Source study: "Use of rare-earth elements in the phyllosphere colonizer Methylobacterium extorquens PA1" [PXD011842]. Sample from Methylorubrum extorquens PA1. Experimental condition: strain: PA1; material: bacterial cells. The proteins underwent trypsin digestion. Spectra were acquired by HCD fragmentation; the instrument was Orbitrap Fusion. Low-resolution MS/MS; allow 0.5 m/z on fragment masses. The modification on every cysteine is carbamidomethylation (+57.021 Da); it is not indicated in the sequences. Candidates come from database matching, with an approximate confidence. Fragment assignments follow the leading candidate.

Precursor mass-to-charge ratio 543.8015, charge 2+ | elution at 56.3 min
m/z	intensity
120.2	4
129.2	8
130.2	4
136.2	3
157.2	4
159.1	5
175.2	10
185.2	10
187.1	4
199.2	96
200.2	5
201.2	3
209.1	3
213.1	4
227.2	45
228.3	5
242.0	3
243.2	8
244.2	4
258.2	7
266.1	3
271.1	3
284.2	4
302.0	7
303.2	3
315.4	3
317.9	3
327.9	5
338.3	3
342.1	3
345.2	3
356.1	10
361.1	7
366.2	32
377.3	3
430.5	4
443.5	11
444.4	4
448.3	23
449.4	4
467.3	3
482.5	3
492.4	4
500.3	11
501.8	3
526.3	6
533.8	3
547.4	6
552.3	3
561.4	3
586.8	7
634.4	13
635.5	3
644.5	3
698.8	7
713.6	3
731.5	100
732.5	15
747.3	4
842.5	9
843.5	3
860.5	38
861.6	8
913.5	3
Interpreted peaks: 157.2 y1-H2O; 159.1 imm. W; 175.2 y1; 199.2 a2; 227.2 b2; 338.3 b3-H2O; 356.1 b3; 366.2 y6²⁺; 448.3 y3; 449.4 y3 iso1; 547.4 y4; 634.4 y5; 635.5 y5 iso1; 731.5 y6; 732.5 y6 iso1; 842.5 y7-H2O; 860.5 y7; 861.6 y7 iso1
Candidate: LIEPSVSWR, confident
PTMs: none
Molecular formula: C50H79N13O14
Precursor mass error: +1.4 ppm
Matched intensity: 67%
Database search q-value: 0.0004
Precursor neutral mass: 1085.588 Da
Residues the ladder does not order: S7-W8